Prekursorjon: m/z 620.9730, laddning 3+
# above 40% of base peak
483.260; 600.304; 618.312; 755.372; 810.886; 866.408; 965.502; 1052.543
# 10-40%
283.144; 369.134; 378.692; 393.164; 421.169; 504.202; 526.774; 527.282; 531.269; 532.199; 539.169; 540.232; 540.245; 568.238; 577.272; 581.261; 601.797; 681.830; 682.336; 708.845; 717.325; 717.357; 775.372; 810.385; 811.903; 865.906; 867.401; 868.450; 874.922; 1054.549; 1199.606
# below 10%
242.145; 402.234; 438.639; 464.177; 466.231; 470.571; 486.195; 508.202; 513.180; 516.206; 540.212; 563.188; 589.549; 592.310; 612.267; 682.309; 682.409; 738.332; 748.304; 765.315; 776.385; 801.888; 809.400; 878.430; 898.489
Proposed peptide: IQADAYFSPIHSQLDR
Assignment confidence: 99%
PTMs: none | Molecular formula: C83H125N23O26 | Precursor mass error: -10.4 ppm | Intensity explained: 55% | Bond coverage: 9 of 15 | Neutral mass: 1859.897 Da | Stretches of unproven order: I1-Q2, A3-D4, S12-R16
Fragment annotation: 618.312 [y5], 755.372 [y6], 868.450 [y7], 965.502 [y8], 483.260 [y8 2+], 1052.543 [y9], 526.774 [y9 2+], 1199.606 [y10], 600.304 [y10 2+], 681.830 [y11 2+], 717.357 [y12 2+], 810.385 [y14 2+], 242.145 [b2], 738.332 [y6-NH3], 708.845 [y12-NH3 2+], 801.888 [y14-NH3 2+], 865.906 [y15-NH3 2+], 421.169 [ADAY internal], 810.886 [y14 2+ iso1]

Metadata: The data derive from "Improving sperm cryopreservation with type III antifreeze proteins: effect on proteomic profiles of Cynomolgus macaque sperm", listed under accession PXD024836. The digest was prepared with trypsin. Which instrument? timsTOF Pro.